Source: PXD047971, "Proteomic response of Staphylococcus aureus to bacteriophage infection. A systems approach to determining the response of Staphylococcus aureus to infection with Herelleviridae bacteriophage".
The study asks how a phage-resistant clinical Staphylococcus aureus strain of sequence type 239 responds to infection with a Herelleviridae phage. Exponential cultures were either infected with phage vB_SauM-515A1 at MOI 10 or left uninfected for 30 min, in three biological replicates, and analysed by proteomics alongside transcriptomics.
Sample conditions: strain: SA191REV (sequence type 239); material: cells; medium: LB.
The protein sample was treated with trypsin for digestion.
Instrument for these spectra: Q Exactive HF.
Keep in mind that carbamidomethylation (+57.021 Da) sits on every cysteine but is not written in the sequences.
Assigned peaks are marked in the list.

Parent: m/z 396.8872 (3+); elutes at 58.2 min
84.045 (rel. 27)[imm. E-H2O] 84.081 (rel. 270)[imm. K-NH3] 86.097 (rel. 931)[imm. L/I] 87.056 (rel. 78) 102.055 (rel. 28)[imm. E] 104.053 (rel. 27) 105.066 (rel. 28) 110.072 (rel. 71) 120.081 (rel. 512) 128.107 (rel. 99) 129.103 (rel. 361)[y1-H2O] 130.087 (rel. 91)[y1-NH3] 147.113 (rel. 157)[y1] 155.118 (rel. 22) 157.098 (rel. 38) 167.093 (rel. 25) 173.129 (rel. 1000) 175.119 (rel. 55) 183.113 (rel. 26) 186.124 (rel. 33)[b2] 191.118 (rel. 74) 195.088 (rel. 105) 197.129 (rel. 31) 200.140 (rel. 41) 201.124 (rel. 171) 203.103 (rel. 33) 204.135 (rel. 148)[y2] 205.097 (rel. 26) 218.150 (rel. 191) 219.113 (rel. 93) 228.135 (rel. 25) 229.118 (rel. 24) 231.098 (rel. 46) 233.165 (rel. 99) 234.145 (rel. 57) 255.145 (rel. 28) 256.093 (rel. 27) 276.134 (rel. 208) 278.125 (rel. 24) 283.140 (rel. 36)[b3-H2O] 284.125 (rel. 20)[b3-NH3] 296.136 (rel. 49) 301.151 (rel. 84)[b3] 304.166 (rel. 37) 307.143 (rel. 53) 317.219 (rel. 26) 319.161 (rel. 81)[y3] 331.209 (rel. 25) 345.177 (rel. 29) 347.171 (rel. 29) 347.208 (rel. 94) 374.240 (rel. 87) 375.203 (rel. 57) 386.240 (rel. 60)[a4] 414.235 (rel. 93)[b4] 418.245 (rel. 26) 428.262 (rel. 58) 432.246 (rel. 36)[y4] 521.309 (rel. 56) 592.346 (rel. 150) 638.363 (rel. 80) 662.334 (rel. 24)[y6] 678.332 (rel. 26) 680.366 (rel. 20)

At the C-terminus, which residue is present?
K (lysine).

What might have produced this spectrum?
KGDIITEIDGK, probability 0.99

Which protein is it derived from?
Serine protease HtrA-like (degP, A0A811I6S9), residues 348 to 358; the same sequence is also encoded elsewhere (other genes: 5).

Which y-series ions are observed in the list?
y1, y2, y3, y4 and y6.